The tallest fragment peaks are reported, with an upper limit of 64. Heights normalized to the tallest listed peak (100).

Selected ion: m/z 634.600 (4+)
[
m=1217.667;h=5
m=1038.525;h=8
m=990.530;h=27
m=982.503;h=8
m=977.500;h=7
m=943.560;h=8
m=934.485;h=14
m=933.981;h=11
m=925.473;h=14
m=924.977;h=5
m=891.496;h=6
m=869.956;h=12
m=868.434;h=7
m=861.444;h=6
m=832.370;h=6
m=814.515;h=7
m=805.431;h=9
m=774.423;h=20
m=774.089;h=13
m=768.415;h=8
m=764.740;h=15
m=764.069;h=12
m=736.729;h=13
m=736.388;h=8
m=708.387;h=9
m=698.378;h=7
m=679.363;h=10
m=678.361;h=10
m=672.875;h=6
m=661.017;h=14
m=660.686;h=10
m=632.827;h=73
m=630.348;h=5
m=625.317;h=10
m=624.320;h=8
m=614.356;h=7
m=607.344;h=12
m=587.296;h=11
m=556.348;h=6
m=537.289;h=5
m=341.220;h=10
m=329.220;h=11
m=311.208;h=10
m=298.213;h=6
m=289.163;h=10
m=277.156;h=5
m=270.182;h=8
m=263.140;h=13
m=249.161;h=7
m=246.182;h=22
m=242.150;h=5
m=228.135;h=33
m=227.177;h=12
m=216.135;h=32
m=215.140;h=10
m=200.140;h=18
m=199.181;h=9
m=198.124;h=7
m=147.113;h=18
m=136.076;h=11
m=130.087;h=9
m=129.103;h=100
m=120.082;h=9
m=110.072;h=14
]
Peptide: SKLNILQEGHAQC(+57.02)LEAVRLEVK
P(correct): 99%
PTMs: carbamidomethylation on C13
Molecular formula: C109H187N33O34S
Calculated monoisotopic mass: 2534.3639 Da
Cleavages seen: 13 of 21
From protein: Ankyrin repeat domain-containing protein 54 (ANKRD54, Q6NXT1)
Position in protein: 218-239
Taxon: Homo sapiens
Measured neutral mass: 2534.371 Da
Marked peaks: 110.07 = imm. H, 129.10 = y1-H2O, 130.09 = y1-NH3, 147.11 = y1, 198.12 = b2-H2O, 216.14 = b2, 246.18 = y2, 311.21 = b3-H2O, 329.22 = b3, 341.22 = int. LNI, 537.29 = y14 3+, 556.35 = b5, 630.35 = p-NH3 4+, 660.69 = y17 3+, 661.02 = y17 3+ M+1, 672.88 = y11 2+, 698.38 = y18 3+, 708.39 = y12 2+, 736.39 = y19 3+, 736.73 = y19 3+ M+1, 764.07 = b20 3+, 768.42 = y13-NH3 2+, 774.09 = y20 3+, 774.42 = y20 3+ M+1, 805.43 = y14 2+, 814.52 = y7, 861.44 = b15 2+, 869.96 = y15 2+, 924.98 = y16-H2O 2+, 925.47 = y16-NH3 2+, 933.98 = y16 2+, 934.49 = y16 2+ M+1, 943.56 = y8, 990.53 = y17 2+

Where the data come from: The sample comes from Homo sapiens. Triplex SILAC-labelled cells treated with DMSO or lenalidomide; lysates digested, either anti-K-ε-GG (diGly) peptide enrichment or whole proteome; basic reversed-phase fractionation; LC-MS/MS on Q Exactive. The sample: extract: whole proteome; method: triplex SILAC (light/medium/heavy), basic reversed-phase fractionation, Q Exactive; silac mix: light DMSO, medium lenalidomide 1 uM, heavy lenalidomide 10 uM; fraction: 13. Digestion enzyme: trypsin. Fragmentation was carried out by HCD.